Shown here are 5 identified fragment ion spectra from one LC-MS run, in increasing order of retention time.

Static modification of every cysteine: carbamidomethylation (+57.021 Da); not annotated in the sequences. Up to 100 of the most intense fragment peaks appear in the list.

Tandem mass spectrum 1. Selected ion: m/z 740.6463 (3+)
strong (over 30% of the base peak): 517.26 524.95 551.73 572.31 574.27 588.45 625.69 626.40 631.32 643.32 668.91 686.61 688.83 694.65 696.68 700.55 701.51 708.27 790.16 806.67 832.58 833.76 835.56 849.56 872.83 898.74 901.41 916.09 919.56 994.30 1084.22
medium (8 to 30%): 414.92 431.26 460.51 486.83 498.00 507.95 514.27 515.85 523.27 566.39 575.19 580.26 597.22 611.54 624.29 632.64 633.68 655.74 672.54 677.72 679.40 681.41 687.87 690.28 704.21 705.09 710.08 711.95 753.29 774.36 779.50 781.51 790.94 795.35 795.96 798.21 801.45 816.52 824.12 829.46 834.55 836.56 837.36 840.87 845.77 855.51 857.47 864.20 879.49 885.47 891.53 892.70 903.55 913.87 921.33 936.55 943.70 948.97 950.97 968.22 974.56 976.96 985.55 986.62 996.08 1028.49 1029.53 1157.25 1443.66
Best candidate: SQSSSFQNSGYQSNSGGGGGGGGR
Match confidence: fairly confident, 90%
Close rivals: none close
Calculated mass: 2218.9224 Da
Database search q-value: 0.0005
Protein: LD23647p (Dmel\CG5787, Q9VK59)
Stretches of unproven order: S1-S4, Q7-N8, S9-Q12, N14-S15, G18-R24
Fragment ions: y7 (517.26) | y8 (574.27) | y9 (631.32) | y11 (832.58) | y12 (919.56) | y16²⁺ (677.72) | y19²⁺ (872.83) | y20²⁺ (916.09) | b6 (624.29) | b13²⁺ (694.65) | b15²⁺ (795.35) | b16²⁺ (824.12) | y8 iso1 (575.19)

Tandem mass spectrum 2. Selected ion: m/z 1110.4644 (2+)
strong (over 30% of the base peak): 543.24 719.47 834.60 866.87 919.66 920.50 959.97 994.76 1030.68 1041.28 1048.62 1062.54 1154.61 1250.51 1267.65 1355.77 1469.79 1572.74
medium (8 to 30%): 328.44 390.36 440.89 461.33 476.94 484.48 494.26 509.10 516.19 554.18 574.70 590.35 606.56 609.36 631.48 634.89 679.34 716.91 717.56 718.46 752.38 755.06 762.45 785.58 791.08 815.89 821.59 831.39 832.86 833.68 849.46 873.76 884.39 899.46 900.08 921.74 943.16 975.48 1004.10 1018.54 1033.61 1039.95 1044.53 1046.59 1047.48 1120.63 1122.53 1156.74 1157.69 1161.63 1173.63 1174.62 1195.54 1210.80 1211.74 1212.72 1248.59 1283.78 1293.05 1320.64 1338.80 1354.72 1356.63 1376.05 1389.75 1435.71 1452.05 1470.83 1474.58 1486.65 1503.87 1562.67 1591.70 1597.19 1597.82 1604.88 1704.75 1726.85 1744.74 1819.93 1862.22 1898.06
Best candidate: SQSSSFQNSGYQSNSGGGGGGGGR
Match confidence: confident, 99%
Close rivals: none close
Calculated mass: 2218.9224 Da
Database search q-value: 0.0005
Protein: LD23647p (Dmel\CG5787, Q9VK59)
Stretches of unproven order: S1-S4, S5-Q7, S13-S15, G16-R24
Fragment ions: y9 (631.48) | y12 (919.66) | y13 (1047.48) | y14 (1210.80) | y15 (1267.65) | y16 (1354.72) | b4 (390.36) | b7 (752.38) | b11 (1173.63) | y19-NH3 (1726.85) | b8-NH3 (849.46) | b12-H2O (1283.78) | b15-NH3 (1572.74)

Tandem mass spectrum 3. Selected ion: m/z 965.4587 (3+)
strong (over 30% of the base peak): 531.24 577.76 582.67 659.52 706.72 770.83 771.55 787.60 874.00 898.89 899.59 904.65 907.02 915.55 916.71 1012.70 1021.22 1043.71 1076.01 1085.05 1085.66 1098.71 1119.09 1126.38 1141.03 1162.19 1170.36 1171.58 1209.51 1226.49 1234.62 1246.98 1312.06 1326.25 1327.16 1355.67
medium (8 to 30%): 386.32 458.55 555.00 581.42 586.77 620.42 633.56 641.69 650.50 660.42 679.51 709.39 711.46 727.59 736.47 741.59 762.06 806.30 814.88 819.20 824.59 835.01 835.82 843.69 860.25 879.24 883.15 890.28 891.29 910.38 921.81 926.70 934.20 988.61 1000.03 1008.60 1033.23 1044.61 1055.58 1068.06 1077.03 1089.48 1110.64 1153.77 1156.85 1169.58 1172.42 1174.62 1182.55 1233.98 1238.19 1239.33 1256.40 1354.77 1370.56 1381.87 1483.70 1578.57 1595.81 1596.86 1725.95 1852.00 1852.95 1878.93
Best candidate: DQPSEGIQDQQQQLQQQQQQQEVR
Match confidence: confident, 99%
Close rivals: none close
Calculated mass: 2893.3551 Da
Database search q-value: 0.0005
Protein: LP18708p (nocte, Q9W2U7)
Stretches of unproven order: D1-Q2, P3-E5, Q8-Q10, Q13-L14, E22-R24
Fragment ions: y4 (531.24) | y5 (659.52) | y6 (787.60) | y7 (915.55) | y7²⁺ (458.55) | y8 (1043.71) | y10²⁺ (650.50) | y12²⁺ (770.83) | y13²⁺ (835.01) | y14²⁺ (898.89) | y18²⁺ (1141.03) | y19²⁺ (1169.58) | y22²⁺ (1326.25) | b7 (727.59) | b10 (1098.71) | b11 (1226.49) | b12 (1354.77) | b14 (1595.81) | b16 (1852.00) | b16²⁺ (926.70) | b20²⁺ (1182.55) | b21²⁺ (1246.98) | y3-NH3 (386.32) | y9-H2O (1153.77) | y14-H2O²⁺ (890.28) | b7-H2O (709.39) | y5 iso1 (660.42) | y8 iso1 (1044.61) | b14 iso1 (1596.86) | b16 iso1 (1852.95)

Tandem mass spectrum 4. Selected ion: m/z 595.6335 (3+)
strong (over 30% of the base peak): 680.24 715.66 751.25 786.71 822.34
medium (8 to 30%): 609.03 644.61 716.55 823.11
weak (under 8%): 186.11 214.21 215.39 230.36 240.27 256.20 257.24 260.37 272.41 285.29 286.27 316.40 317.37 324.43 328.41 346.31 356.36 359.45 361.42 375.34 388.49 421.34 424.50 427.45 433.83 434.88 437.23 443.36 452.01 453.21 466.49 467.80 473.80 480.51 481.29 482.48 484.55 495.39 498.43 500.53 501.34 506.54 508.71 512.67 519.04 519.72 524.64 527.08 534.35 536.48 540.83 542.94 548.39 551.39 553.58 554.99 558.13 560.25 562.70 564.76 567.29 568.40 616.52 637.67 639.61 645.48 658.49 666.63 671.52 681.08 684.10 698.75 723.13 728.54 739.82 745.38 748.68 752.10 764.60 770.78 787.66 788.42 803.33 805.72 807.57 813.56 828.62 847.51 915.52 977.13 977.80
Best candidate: AAAAAAAAAEAAAEIDRDR
Match confidence: confident, 99%
Close rivals: none close
Calculated mass: 1783.8813 Da
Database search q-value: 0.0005
Protein: Methylcytosine dioxygenase TET (Tet, M9NEY8)
Stretches of unproven order: A9-R19
Fragment ions: y11²⁺ (609.03) | y12²⁺ (644.61) | y13²⁺ (680.24) | y14²⁺ (715.66) | y15²⁺ (751.25) | y16²⁺ (786.71) | y17²⁺ (822.34) | b3 (214.21) | b4 (285.29) | b5 (356.36) | b6 (427.45) | b7 (498.43)

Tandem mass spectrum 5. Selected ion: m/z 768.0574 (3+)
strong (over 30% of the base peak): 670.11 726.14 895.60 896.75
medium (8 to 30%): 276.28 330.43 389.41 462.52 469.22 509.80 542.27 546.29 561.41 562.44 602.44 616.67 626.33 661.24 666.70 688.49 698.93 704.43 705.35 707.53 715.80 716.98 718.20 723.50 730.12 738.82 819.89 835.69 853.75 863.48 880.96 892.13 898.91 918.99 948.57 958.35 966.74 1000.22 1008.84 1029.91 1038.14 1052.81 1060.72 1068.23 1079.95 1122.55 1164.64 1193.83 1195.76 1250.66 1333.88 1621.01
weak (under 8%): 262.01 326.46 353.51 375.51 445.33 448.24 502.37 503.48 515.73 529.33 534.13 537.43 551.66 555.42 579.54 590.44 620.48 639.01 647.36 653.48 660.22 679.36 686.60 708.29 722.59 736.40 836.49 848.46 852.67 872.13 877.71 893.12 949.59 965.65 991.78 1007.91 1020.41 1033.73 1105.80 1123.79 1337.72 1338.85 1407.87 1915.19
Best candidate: INFDASGFISGANIETYLLEK
Match confidence: confident, 99%
Close rivals: none close
Calculated mass: 2301.1529 Da
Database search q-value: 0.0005
Stretches of unproven order: I1-N2, F3-A5, S6-F8, E15-Y17, E20-K21
Fragment ions: y2 (276.28) | y3 (389.41) | y4 (502.37) | y7 (895.60) | y8 (1008.84) | y9 (1122.55) | y10 (1193.83) | y11 (1250.66) | y11²⁺ (626.33) | y12 (1337.72) | y13²⁺ (726.14) | y19²⁺ (1038.14) | b5 (561.41) | b8 (852.67) | b9 (965.65) | b10 (1052.81) | b11²⁺ (555.42) | b14 (1407.87) | b14²⁺ (704.43) | y7-H2O (877.71) | y8-NH3 (991.78) | y9-NH3 (1105.80) | b7-NH3 (688.49) | b11-H2O²⁺ (546.29) | b13-H2O²⁺ (639.01) | b17-H2O²⁺ (892.13) | a6 (620.48) | b9-NH3 or b18-H2O²⁺ (948.57) | y7 iso1 (896.75)

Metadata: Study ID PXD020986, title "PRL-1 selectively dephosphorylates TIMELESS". This sample is of Drosophila melanogaster origin. Enzyme used for proteolysis: trypsin. Instrument: LTQ Orbitrap Elite, CID. Fragment m/z values are accurate only to about 0.5.